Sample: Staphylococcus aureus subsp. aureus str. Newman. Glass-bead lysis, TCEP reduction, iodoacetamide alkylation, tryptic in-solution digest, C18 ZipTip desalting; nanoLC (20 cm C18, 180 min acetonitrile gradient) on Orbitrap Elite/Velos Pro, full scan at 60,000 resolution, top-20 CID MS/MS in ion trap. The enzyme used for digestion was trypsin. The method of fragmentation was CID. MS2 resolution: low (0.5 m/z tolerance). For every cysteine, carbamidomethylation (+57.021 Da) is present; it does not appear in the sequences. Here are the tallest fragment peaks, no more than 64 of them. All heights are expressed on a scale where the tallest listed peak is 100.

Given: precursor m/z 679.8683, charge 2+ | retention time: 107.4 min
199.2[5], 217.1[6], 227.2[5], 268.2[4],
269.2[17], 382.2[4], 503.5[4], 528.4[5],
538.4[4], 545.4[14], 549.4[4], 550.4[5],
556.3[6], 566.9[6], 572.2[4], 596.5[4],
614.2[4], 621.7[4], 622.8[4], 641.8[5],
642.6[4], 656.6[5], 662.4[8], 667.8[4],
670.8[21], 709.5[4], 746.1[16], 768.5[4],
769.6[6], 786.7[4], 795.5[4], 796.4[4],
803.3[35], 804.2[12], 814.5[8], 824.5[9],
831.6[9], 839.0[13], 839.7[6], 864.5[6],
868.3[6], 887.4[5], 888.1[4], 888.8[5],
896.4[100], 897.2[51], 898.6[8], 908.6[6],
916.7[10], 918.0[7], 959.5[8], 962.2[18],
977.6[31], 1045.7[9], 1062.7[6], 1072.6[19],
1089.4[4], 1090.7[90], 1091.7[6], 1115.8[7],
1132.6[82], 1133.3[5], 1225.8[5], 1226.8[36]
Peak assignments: [(199.2, "a_2"), (227.2, "b_2"), (269.2, "y_2"), (382.2, "y_3"), (538.4, "b_5-H2O"), (545.4, "y_4"), (556.3, "b_5"), (566.9, "y_9^2"), (670.8, "parent-H2O^2"), (803.3, "y_6"), (804.2, "y_6 isotope"), (814.5, "b_7"), (898.6, "y_7-H2O"), (916.7, "y_7"), (959.5, "b_8-H2O"), (977.6, "b_8"), (1045.7, "y_8"), (1062.7, "a_9"), (1072.6, "b_9-H2O"), (1090.7, "b_9"), (1091.7, "b_9 isotope"), (1132.6, "y_9"), (1226.8, "b_10")]
Best match: LISELEEYIK(+8)N, probability 0.99
PTMs: a heavy SILAC label on K10; Molecular formula: C55[13C]6H99N11[15N]2O21; Calculated monoisotopic mass: 1357.7220 Da; Precursor error: +0.0 ppm; Cleavages seen: 8 of 10; Protein: HTH-type transcriptional regulator SarR (sarR, Q7A2M3); Protein's organism: Staphylococcus aureus; Precursor neutral mass: 1357.722 Da; Order taken from the database: none